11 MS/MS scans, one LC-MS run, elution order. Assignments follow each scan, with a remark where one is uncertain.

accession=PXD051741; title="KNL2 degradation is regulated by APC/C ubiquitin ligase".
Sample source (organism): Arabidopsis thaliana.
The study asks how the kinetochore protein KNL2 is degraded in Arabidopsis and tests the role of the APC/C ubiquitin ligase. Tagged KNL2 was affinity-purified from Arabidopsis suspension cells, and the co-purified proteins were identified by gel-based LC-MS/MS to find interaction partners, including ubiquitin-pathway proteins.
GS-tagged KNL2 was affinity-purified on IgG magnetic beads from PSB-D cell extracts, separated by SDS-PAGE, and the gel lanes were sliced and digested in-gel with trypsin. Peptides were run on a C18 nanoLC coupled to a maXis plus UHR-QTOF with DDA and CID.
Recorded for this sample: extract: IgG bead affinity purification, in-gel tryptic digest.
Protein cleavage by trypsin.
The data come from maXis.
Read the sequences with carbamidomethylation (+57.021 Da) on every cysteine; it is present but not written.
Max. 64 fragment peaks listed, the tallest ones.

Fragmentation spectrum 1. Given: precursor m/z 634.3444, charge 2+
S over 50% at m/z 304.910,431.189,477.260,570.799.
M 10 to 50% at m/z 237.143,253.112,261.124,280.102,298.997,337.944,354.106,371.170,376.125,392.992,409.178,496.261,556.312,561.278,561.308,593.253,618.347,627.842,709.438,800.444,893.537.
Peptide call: YPNKVYSQLR, 0.30
Annotated peaks: 261.124 b2, 893.537 y7

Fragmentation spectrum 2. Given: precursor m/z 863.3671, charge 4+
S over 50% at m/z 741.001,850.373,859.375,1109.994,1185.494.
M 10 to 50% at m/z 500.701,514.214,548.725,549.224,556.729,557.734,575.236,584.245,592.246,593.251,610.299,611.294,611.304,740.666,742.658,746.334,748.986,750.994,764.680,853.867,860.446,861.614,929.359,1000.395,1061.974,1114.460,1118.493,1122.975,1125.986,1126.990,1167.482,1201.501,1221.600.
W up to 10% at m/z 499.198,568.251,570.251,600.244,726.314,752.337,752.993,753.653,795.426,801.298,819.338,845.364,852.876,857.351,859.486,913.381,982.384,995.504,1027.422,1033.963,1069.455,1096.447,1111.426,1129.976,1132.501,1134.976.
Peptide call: unassigned

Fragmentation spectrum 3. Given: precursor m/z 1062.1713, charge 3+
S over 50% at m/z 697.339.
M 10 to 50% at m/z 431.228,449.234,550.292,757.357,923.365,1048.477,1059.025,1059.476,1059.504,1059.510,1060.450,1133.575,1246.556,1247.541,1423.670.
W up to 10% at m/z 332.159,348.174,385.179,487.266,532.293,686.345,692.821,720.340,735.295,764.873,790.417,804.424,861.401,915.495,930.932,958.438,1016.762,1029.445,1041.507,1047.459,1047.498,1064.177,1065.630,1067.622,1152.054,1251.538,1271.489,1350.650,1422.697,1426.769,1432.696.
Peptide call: no reliable match

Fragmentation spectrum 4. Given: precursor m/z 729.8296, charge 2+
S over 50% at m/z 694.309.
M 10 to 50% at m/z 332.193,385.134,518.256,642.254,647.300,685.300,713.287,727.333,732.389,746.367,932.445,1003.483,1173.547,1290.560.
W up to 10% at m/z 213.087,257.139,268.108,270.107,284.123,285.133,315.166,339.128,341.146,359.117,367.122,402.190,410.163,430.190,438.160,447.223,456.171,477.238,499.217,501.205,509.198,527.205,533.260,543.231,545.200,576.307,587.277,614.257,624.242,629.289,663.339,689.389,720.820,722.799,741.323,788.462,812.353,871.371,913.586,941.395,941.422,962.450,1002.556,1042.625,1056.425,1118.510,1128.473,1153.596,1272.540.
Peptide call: no peptide assigned

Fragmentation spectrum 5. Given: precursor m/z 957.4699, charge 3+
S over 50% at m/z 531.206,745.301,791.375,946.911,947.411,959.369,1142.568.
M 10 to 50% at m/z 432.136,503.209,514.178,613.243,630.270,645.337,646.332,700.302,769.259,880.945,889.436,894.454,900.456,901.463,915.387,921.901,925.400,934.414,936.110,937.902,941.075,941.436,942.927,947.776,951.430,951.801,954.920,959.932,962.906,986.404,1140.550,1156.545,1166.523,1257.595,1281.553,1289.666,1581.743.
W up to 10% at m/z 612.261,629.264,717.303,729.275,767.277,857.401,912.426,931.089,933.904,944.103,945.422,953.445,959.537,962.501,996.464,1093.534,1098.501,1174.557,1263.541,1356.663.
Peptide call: LFAIHHDSATPVPINM(ox)DTGSSSSGITAK, 0.60
Annotated peaks: 645.337 b12^2, 791.375 y16^2, 880.945 b16^2, 889.436 y18^2, 894.454 y10, 951.801 parent-NH3^3, 1093.534 b10, 1289.666 b12, 1581.743 y16

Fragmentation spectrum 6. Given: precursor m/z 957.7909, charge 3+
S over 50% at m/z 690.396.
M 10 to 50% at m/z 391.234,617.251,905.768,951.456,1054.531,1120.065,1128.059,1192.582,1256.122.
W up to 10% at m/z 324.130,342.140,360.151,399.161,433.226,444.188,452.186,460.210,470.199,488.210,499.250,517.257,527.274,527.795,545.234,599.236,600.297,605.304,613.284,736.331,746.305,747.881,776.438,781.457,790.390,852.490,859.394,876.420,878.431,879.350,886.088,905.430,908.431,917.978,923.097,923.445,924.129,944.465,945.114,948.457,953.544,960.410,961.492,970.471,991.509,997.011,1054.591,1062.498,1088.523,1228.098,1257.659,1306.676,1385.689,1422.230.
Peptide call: TGGGSGAEFDGTDLIGNIHTEHLMNTVK, 0.90
Theoretical neutral mass: 2870.3505 Da
Intensity explained: 27%
Order taken from the database: T1-G3, G4-S5, G11-T12, D13-I18, H19-K28
Annotated peaks: 342.140 b5-H2O, 360.151 b5, 399.161 b6-H2O, 470.199 b7-H2O, 488.210 b7, 599.236 b8-H2O, 605.304 y10^2, 617.251 b8, 746.305 b9-H2O, 879.350 b10, 886.088 y25^3, 917.978 y16^2, 997.011 y18^2, 1054.531 y19^2, 1128.059 y20^2, 1192.582 y21^2, 1228.098 y22^2

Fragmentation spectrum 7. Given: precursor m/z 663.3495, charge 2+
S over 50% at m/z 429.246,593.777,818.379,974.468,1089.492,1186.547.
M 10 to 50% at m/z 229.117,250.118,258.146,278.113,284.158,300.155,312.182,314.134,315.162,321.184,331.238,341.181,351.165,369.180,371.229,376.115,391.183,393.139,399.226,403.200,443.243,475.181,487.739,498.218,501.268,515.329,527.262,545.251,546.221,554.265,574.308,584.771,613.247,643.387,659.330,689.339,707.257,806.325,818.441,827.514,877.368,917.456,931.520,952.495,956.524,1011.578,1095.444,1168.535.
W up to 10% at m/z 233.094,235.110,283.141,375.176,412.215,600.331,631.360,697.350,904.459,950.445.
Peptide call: no peptide assigned

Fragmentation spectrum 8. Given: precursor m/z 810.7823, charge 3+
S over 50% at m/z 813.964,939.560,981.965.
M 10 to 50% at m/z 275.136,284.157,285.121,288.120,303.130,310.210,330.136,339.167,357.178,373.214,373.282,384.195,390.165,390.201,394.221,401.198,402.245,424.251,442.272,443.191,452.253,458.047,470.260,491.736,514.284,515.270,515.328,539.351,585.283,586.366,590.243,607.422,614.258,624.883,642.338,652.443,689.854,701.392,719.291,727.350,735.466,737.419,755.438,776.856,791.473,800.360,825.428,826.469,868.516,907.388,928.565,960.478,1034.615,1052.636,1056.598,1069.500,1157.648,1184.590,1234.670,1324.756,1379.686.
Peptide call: SEALLQLLALPVISPSAIEYM(ox)R, 0.99
Theoretical neutral mass: 2429.3240 Da
Intensity explained: 26%
Order taken from the database: S1-A3, P11-I13, P15-A17, E19-R22
Annotated peaks: 288.120 b3, 401.198 b4, 491.736 y8^2, 514.284 b5, 614.258 y4, 642.338 b6, 689.854 y12^2, 727.350 y5, 737.419 b7-H2O, 755.438 b7, 868.516 b8, 939.560 b9, 1034.615 b10-H2O, 1052.636 b10, 1069.500 y9

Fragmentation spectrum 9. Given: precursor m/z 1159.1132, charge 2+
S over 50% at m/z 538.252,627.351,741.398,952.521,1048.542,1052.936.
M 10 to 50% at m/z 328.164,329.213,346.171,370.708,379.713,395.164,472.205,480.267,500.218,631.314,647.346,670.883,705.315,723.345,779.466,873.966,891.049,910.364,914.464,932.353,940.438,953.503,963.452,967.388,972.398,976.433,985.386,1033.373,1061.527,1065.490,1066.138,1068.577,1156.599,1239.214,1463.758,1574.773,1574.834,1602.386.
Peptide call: EMASVLLSALYADVINPNQIR, 0.90
Theoretical neutral mass: 2316.2148 Da
Intensity explained: 21%
Order taken from the database: E1-L6, L7-A12, D13-V14, P17-R21
Annotated peaks: 500.218 b5-H2O, 627.351 y5, 631.314 b6, 741.398 y6, 1068.577 y9, 1463.758 b14

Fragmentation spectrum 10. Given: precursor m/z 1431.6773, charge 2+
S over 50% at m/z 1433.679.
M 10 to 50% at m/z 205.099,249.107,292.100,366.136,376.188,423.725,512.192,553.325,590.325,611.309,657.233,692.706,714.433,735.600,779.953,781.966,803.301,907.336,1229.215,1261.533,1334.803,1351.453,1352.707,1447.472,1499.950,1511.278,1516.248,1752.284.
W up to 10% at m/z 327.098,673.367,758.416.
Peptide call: none found

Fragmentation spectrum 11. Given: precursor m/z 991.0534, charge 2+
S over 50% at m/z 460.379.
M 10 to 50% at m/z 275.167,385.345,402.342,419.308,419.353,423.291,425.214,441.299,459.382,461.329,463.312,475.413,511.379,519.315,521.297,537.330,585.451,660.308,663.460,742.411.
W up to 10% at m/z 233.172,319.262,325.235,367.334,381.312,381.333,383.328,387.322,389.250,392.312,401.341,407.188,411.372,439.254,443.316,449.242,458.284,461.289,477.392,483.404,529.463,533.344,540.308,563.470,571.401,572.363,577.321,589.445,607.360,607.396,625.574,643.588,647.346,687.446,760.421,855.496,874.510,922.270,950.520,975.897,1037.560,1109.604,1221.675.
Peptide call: ALDVFTLLASDGIYITLR, 0.90
Theoretical neutral mass: 1980.0932 Da
Intensity explained: 7%
Order taken from the database: A1-T6, L8-A9, D11-I15, T16-R18
Annotated peaks: 389.250 y3, 647.346 b6, 742.411 b7-H2O, 760.421 b7, 855.496 b8-H2O, 950.520 y8, 1037.560 y9, 1221.675 y11